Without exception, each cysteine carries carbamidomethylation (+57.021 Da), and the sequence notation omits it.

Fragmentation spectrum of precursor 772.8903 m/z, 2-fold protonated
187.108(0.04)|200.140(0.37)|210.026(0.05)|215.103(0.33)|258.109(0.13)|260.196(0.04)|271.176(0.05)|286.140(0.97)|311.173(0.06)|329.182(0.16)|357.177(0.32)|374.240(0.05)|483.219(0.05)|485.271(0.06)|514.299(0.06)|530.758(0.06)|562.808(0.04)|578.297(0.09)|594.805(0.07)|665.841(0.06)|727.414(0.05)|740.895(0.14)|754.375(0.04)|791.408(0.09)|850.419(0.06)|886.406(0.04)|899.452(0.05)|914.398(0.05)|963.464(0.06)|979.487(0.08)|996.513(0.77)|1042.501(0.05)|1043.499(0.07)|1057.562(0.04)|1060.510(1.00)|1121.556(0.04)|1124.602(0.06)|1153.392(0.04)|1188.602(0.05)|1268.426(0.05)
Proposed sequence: VDAAKPGDNVGM[Oxidation]NIK
P(correct): 0.99
Modifications: oxidation on M12
Chemical formula: C64H109N19O23S
Calculated monoisotopic mass: 1543.7664 Da
Mass error: -0.3 ppm
Matched intensity: 91%
Cleavages seen: 9 of 14
Peak labels: 187.108 a(2), 200.140 internal AK, 215.103 b(2), 258.109 internal DAA, 260.196 y(2), 271.176 internal AAK, 286.140 b(3), 311.173 b(7)-H2O(2+), 329.182 a(4), 357.177 b(4), 374.240 y(3), 483.219 internal PGDNV, 485.271 b(5), 514.299 y(5)-CH4SO, 530.758 y(10)(2+), 562.808 y(11)-CH4SO(2+), 578.297 y(5), 594.805 y(11)(2+), 665.841 y(13)(2+), 727.414 y(7)-CH4SO, 740.895 parent-CH4SO(2+), 754.375 b(8), 791.408 y(7), 899.452 y(9)-CH4SO, 963.464 y(9), 996.513 y(10)-CH4SO, 1042.501 y(10)-H2O, 1060.510 y(10), 1124.602 y(11)-CH4SO, 1188.602 y(11)

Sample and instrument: The digestion used trypsin. For these measurements the instrument was Q Exactive.